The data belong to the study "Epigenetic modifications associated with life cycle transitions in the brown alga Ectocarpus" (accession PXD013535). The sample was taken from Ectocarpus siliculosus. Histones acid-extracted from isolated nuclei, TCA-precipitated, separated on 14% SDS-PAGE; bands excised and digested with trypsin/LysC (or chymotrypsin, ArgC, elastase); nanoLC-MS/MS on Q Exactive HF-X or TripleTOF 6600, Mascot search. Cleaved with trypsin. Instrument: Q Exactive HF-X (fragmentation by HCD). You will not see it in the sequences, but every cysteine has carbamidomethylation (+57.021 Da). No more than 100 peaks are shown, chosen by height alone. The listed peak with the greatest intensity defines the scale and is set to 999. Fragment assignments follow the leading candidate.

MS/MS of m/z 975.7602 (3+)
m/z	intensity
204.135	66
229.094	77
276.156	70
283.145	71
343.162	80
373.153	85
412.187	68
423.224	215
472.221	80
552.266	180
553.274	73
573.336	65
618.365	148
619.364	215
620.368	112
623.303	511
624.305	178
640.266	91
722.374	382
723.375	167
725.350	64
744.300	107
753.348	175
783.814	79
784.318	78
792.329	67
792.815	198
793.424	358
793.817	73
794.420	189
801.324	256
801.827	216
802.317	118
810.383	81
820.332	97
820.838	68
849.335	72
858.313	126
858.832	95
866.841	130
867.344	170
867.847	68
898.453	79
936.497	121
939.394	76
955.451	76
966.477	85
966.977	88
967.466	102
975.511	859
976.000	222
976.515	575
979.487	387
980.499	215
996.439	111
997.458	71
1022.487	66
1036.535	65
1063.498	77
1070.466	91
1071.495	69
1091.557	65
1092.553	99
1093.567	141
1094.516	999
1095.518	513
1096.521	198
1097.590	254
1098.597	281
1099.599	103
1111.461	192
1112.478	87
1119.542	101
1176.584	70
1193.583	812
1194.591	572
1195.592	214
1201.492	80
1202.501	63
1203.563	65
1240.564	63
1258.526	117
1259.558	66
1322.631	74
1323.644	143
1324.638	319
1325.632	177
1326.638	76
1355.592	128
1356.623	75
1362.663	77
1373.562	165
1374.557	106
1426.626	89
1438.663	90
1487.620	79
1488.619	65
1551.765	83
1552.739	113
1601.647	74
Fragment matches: 229.094 -> int NN; 276.156 -> y2; 373.153 -> int DWA; 423.224 -> y3; 472.221 -> int VDWA; 552.266 -> y4; 553.274 -> y4 isotope; 623.303 -> y5; 624.305 -> y5 isotope; 640.266 -> b7; 722.374 -> y6; 723.375 -> y6 isotope; 744.300 -> b15²⁺; 753.348 -> b8; 792.329 -> b16-H2O²⁺; 792.815 -> b16-NH3²⁺; 793.424 -> y7; 801.324 -> b16²⁺; 801.827 -> b16²⁺ isotope; 810.383 -> b9; 866.841 -> b17²⁺; 867.344 -> b17²⁺ isotope; 867.847 -> b17²⁺ 2nd isotope; 979.487 -> y8; 980.499 -> y8 isotope; 996.439 -> b11; 1094.516 -> y9; 1095.518 -> y9 isotope; 1096.521 -> y9 2nd isotope; 1111.461 -> b12; 1193.583 -> y10; 1194.591 -> y10 isotope; 1195.592 -> y10 2nd isotope; 1258.526 -> b13; 1324.638 -> y11; 1325.632 -> y11 isotope; 1326.638 -> y11 2nd isotope; 1373.562 -> b14; 1374.557 -> b14 isotope; 1438.663 -> y12; 1487.620 -> b15; 1488.619 -> b15 isotope; 1552.739 -> y13; 1601.647 -> b16
Suggested sequence: ATGGDTHLGGEDFDNNMVDWAVAEFEK (prob. 0.99)
Precursor mass error: +1.0 ppm
Intensity explained: 58%
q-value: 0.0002
Source protein: Molecular chaperones HSP70/HSC70, HSP70 superfamily (HSP, D7FNT3)
Order not fixed by the main ion series: A1-H7, G10-E11, E26-K27